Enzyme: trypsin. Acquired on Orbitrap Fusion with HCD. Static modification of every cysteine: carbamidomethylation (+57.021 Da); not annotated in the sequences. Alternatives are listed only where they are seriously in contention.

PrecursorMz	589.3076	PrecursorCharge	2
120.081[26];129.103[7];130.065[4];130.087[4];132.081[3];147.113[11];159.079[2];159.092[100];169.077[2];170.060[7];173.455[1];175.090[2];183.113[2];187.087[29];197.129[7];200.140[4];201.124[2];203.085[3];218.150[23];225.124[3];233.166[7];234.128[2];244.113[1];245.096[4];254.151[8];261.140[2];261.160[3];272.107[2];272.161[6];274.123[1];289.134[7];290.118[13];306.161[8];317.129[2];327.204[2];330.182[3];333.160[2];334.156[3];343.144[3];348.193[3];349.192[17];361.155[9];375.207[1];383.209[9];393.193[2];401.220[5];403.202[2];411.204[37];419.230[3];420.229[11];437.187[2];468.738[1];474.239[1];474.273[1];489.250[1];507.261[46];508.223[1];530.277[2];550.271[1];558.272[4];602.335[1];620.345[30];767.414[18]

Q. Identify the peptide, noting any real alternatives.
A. (pyro)-QLWFISAMAK - very strong, 99%

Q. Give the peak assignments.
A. imm(F) 120.081; y1-H2O 129.103; y1-NH3 130.087; y1 147.113; imm(W) 159.092; internal-AM-CO 175.090; a2 197.129; y2-H2O 200.140; y2-NH3 201.124; internal-AM 203.085; y2 218.150; b2 225.124; internal-FI-CO 233.166; internal-ISA-H2O 254.151; internal-FI 261.160; internal-SAM-H2O 272.107; internal-ISA 272.161; internal-AMA 274.123; internal-SAM 290.118; internal-WF-CO 306.161; internal-FIS-H2O 330.182; internal-WF 334.156; internal-FIS 348.193; y3 349.192; internal-SAMA 361.155; y7-H2O^2 375.207; a3 383.209; b3-H2O 393.193; y4-NH3 403.202; b3 411.204; internal-FISA 419.230; y4 420.229; y8-NH3^2 468.738; y5-H2O 489.250; y5 507.261; a4 530.277; b4 558.272; y6-H2O 602.335; y6 620.345; y7 767.414

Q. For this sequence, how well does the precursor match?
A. Theoretical m/z 589.3074; mass error +0.4 ppm.

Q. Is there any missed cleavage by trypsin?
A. Missed sites: 0.

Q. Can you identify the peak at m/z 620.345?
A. The ion observed at m/z 620.345 is y6. It represents the last 6 residues (ISAMAK), charge 1+.

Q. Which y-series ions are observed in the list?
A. y1, y2, y3, y4, y5, y6 and y7.